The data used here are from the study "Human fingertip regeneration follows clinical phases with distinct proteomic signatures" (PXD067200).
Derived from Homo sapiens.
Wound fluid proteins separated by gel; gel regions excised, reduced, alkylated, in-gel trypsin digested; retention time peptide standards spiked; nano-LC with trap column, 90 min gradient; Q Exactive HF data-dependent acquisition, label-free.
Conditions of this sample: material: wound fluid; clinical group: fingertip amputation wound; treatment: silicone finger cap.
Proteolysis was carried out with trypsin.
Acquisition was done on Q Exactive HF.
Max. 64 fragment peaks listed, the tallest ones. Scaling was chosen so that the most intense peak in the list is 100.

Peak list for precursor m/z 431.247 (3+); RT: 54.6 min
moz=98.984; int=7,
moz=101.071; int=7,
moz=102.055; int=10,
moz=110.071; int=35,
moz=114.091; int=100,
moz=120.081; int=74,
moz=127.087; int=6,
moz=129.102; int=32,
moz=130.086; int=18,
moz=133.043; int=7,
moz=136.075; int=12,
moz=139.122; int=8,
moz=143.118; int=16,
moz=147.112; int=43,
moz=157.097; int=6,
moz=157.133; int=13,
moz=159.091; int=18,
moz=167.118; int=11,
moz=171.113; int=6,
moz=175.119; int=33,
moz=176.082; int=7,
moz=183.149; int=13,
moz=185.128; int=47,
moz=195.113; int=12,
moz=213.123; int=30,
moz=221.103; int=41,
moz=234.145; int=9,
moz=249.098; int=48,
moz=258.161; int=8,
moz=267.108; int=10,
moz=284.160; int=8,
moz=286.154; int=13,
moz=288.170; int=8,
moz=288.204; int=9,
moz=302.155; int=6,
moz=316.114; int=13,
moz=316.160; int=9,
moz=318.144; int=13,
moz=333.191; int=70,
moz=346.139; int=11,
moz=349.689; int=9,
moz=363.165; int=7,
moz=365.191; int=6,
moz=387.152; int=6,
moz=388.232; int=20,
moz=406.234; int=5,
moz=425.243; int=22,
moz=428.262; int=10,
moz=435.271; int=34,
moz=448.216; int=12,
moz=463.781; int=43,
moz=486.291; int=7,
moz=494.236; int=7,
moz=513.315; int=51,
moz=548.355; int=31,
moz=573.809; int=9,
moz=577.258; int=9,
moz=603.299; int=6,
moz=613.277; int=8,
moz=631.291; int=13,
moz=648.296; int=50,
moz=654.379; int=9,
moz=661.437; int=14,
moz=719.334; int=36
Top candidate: EHVAH(cam)LLFLR
Posterior probability: 75%
Labelled peaks:
120.081: Imm-F
513.315: y8(2+)
249.098: b2-H2O
463.781: y7(2+)
110.071: Imm-H
435.271: y3
175.119: y1
548.355: y4
425.243: precursor-H2O(3+)
388.232: y9(3+)
661.437: y5
631.291: b5
428.262: y6(2+)
267.108: b2
102.055: a1
288.204: y2
613.277: b5-H2O
603.299: a5
365.191: int VAH(cam)